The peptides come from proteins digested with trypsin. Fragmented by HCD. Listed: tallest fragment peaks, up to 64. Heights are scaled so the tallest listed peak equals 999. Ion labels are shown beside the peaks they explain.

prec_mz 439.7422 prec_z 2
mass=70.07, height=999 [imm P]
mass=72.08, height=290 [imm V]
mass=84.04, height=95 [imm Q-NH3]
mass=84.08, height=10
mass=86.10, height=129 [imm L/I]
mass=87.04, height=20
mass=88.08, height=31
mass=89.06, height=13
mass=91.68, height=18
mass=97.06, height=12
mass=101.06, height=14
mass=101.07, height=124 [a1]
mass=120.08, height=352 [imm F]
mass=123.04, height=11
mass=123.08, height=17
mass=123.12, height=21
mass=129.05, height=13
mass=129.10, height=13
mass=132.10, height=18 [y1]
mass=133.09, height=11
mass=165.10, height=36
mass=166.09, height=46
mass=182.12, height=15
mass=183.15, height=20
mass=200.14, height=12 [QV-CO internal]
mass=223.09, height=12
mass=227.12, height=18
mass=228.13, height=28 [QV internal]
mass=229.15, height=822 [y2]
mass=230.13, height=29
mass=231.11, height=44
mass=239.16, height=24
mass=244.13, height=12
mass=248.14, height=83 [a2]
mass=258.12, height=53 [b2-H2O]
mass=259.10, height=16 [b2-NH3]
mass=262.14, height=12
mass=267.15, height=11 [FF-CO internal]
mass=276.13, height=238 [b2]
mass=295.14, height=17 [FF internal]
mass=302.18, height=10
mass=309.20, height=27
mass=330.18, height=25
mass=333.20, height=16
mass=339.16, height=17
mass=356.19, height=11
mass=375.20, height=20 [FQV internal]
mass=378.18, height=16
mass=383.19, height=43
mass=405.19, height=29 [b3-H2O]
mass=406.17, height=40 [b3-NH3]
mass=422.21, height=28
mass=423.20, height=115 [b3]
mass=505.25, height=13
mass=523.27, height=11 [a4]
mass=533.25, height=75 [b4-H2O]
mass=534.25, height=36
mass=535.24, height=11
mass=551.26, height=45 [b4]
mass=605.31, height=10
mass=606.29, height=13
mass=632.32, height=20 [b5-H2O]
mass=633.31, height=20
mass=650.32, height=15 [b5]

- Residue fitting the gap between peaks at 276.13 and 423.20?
  The difference is 147.07, which corresponds to phenylalanine (F), residue mass 147.07.

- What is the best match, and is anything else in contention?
  QFFQVPL
Confidence in the match: probable

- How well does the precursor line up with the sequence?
  The calculated m/z is 439.7422, so the error is +0.1 ppm.

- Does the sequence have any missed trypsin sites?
  None.

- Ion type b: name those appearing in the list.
  b2, b3, b4 and b5.

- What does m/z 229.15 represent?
  That peak, m/z 229.15, is y2: the last 2 residues (PL), charge 1+.